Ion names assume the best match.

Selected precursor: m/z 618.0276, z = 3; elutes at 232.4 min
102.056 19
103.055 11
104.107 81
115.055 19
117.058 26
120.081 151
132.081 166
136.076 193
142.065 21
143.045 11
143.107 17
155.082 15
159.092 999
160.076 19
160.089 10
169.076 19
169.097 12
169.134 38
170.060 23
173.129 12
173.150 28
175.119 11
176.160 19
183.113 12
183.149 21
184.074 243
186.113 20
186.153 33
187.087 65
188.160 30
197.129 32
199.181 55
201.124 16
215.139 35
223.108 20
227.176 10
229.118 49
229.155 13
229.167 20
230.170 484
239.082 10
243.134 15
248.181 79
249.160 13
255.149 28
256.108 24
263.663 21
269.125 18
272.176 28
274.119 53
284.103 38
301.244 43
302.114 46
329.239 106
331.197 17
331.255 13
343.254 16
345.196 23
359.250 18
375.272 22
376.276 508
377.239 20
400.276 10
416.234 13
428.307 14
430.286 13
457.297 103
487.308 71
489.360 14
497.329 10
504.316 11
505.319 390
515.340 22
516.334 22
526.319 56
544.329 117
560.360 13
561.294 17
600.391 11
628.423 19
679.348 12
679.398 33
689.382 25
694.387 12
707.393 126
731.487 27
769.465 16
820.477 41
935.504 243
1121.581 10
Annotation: 376.28 = y1, 505.32 = y2, 731.49 = y4, 329.24 = b1, 457.30 = b2, 544.33 = b3, 707.39 = b4, 820.48 = b5, 935.50 = b6, 1121.58 = b7, 359.25 = y1-NH3, 487.31 = y2-H2O, 600.39 = y3-H2O, 526.32 = b3-H2O, 689.38 = b4-H2O, 301.24 = a1, 516.33 = a3, 679.40 = a4, 199.18 = internal LI-CO, 201.12 = internal ID-CO, 215.14 = internal IE-CO, 227.18 = internal LI, 229.12 = internal ID, 243.13 = internal IE, 274.12 = internal DW-CO, 302.11 = internal DW, 102.06 = immonium E, 136.08 = immonium Y, 159.09 = immonium W, 230.17 = intact tag
Best hit: (tmt)-VQSYIDWLIEK(tmt), 0.99
PTMs: a TMT 6/10/11-plex tag on the N-terminus and a TMT 6/10/11-plex tag on K11 | Monoisotopic mass: 1851.0548 Da | Intensity explained: 69% | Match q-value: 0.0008 | Organism: Emiliania huxleyi

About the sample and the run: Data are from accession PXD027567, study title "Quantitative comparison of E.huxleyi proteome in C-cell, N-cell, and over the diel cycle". organism=Emiliania huxleyi. The digestion used trypsin. Acquisition: HCD on Q Exactive HF.